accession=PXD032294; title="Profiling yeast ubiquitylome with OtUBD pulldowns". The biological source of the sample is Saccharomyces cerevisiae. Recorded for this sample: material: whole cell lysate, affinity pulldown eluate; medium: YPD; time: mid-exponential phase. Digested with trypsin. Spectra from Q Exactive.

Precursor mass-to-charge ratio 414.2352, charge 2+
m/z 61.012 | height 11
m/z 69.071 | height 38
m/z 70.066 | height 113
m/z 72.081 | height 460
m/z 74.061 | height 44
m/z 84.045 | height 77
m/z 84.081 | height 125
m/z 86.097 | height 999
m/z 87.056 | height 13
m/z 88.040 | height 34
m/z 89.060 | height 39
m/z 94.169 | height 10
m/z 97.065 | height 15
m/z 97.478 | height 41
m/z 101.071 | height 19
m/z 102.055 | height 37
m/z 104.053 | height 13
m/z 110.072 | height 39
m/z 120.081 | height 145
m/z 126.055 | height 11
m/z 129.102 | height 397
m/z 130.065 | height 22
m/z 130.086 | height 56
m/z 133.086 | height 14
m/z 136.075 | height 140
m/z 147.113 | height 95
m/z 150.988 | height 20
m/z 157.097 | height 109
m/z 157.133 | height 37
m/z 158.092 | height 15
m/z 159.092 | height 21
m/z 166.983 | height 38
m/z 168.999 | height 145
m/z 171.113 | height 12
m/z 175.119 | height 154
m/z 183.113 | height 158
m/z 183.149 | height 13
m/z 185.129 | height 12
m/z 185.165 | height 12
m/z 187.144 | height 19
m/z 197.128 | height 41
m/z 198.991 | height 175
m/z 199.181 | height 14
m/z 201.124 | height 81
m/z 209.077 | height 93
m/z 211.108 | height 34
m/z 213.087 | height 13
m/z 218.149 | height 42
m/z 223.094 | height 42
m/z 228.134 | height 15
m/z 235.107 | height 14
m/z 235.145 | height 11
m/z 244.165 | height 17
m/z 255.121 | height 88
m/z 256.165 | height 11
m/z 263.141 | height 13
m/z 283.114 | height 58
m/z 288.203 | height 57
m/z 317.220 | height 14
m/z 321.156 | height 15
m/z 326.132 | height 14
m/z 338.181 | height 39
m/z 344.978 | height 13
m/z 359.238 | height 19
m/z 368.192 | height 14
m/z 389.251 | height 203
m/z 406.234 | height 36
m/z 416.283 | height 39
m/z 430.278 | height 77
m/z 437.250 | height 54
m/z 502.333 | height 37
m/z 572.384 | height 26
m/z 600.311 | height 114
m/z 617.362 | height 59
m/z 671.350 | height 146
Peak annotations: y1 +R at 175.119; y2 +L at 288.203; y3 +T at 389.251; y4 +L at 502.333; y5 +D at 617.362; b2 +(pyro)-QV at 211.108; b3 +D at 326.132; y1-NH3 at 158.092; a1 at 84.045; a2 at 183.113; imm. V at 72.081; imm. T at 74.061; imm. L/I at 86.097; imm. D at 88.040; imm. Q at 101.071
Candidates:
- (pyro)-QVDLTLR - near certain
Mods: cyclisation to pyroglutamate on the N-terminus; Elemental formula: C36H62N10O12; Calculated mass: 826.4549 Da; Mass error: +1.2 ppm; Intensity explained: 43%; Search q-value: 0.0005; Protein: Histidine permease (HIP1, P06775); Residues the ladder does not order: Q1-V2